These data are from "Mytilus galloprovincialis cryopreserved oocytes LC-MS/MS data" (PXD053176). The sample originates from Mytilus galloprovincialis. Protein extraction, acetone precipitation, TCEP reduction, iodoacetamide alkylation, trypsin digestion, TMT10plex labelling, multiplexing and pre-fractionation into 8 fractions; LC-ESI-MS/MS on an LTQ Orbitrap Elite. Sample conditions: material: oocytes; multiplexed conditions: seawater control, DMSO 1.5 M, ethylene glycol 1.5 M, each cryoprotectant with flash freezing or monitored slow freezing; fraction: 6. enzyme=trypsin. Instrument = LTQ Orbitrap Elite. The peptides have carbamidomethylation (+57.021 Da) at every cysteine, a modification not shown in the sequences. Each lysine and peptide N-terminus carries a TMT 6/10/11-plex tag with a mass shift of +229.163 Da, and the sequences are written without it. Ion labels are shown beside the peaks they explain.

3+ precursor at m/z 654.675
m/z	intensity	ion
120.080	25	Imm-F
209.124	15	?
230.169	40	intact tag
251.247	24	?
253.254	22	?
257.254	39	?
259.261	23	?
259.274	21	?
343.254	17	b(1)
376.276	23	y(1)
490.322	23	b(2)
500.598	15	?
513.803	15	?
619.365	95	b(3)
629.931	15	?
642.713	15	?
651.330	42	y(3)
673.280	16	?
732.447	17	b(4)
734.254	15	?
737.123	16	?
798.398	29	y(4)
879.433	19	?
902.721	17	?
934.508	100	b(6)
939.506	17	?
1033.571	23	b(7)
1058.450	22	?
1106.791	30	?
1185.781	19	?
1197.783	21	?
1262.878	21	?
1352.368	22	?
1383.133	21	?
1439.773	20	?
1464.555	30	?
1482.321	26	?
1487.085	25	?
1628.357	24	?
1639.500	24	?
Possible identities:
1. LFEISDVMFCDK: 99%
Modifications: only the fixed ones
Monoisotopic mass: 1961.0044 Da
Backbone bonds with an ion: 9 of 11
Protein match: Phenylalanyl-tRNA synthetase beta chain (MGAL_10B012203, A0A8B6DZJ3)
Residues: 194-205
Protein's organism: Mytilus galloprovincialis
Measured neutral mass: 1961.003 Da
Order taken from the database: S5-D6, C10-D11